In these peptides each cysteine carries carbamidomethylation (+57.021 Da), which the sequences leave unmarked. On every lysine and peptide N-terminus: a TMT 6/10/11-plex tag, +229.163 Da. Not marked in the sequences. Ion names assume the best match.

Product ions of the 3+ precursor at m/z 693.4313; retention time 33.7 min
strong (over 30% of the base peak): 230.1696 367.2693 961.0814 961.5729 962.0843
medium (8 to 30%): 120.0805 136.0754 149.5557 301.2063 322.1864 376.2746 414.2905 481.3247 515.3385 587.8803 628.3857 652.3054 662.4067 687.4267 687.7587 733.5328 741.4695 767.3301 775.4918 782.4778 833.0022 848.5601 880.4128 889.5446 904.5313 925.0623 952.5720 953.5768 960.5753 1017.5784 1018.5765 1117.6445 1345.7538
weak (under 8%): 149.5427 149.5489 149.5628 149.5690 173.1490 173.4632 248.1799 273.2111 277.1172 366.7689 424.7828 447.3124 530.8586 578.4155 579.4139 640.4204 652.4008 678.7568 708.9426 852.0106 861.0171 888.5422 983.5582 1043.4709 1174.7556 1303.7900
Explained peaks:
y1+: 376.2746
y2+: 733.5328
y2++: 367.2693
y3+: 848.5601
y3++: 424.7828
y4++: 481.3247
y5++: 530.8586
y6+: 1174.7556
y6++: 587.8803
y7+: 1303.7900
y7++: 652.4008
y8++: 708.9426
y9++: 782.4778
y10++: 833.0022
y11++: 889.5446
b1+: 301.2063
b2+: 414.2905
b3+: 515.3385
b4+: 662.4067
b5+: 775.4918
b6+: 904.5313
b7+: 1018.5765
b8+: 1117.6445
b10+: 1345.7538
b11++: 852.0106
a1+: 273.2111
p-H2O+++: 687.4267
p-NH3+++: 687.7587
imm. F: 120.0805
cleaved tag: 230.1696
Peptide: ALTFLQ(+0.98)NVIDKK
Assignment confidence: firm, 99%
Mods: deamidation on Q6
Calculated monoisotopic mass: 2077.2756 Da
Intensity explained: 49%
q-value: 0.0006
Protein match: Large ribosomal subunit protein uL22 (CTHT_0067970, G0SGY1)
Location: 44-55
Species: Chaetomium thermophilum
Neutral mass: 2077.272 Da
Order not fixed by the main ion series: none

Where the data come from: Sample organism: Thermochaetoides thermophila. Sample details: strain: CGMCC 3.17990; material: mycelium; medium: CCM medium; time: 3 days growth; temperature: 30, 50 and 55 °C mixed in one TMT set; fraction: 2. Enzyme: trypsin. Acquisition: HCD on Q Exactive Plus.